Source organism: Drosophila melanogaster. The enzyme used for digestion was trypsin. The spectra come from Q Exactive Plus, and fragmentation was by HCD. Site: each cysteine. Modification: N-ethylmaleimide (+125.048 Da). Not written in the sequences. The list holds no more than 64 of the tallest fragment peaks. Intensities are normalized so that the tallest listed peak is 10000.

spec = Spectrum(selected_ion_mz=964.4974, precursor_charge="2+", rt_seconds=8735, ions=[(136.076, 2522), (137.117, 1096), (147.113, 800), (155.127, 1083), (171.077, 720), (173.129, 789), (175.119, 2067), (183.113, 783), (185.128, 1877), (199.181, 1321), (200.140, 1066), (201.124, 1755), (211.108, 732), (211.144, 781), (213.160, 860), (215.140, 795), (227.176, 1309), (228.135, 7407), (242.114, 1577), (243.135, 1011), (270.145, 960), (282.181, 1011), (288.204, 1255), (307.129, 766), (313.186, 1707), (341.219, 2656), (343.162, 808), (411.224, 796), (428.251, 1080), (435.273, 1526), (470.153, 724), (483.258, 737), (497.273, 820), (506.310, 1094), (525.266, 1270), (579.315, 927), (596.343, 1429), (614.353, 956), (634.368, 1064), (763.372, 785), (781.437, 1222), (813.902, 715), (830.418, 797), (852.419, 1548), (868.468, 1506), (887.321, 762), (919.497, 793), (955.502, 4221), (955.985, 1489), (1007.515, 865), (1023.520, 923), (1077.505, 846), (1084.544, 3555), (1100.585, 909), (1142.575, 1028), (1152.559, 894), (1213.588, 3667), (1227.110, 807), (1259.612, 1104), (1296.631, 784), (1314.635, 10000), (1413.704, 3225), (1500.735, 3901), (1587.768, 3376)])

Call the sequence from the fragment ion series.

The precursor at m/z 964.4974 with charge 2+ has a neutral mass of 1926.980 Da.

y series from the C-terminal end, starting value H2O + H+ (19.018):
y1 175.119: +156.101 = R
y2 288.204: +113.085 = L/I
y3 435.273: +147.069 = F
y4 506.310: +71.037 = A
y5 634.368: +128.058 = Q
y6 781.437: +147.069 = F
y7 868.468: +87.031 = S
y8 955.502: +87.034 = S
y9 1084.544: +129.042 = E
y10 1213.588: +129.044 = E
y11 1314.635: +101.047 = T
y12 1413.704: +99.069 = V
y13 1500.735: +87.031 = S
y14 1587.768: +87.033 = S
Last y -> MH+ (whole peptide): 340.22 = a gap, left open

b series, read from the N-terminus, starting from a proton (1.007):
b2 228.135: +227.128 = a gap that may be A + R, or L/I + N, or Q + V (this step gives no order)
b3 341.219: +113.084 = L/I
b4 428.251: +87.032 = S
b6 614.353: +186.102 = a gap that may be S + V (this step gives no order)

Reading, N- to C-terminus: <227.128>LSSVTEESSFQAFLR (unresolved stretches are given as masses). Each L may be isoleucine.

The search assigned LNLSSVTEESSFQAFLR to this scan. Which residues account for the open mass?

227.128: LN, 227.127 by calculation
The whole peptide comes to 1926.969 Da, against 1926.980 measured.

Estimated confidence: 99%
Peak labels:
173.129: int(LS-28)
175.119: y1
183.113: int(LS-18)
200.140: a2
201.124: int(LS)
211.108: b2-17
228.135: b2
288.204: y2
341.219: b3
411.224: b4-17
428.251: b4
435.273: y3
497.273: b5-18
506.310: y4
596.343: b6-18
614.353: b6
634.368: y5
781.437: y6
868.468: y7
955.502: y8
955.985: parent-17^2
1084.544: y9
1213.588: y10
1296.631: y11-18
1314.635: y11
1413.704: y12
1500.735: y13
1587.768: y14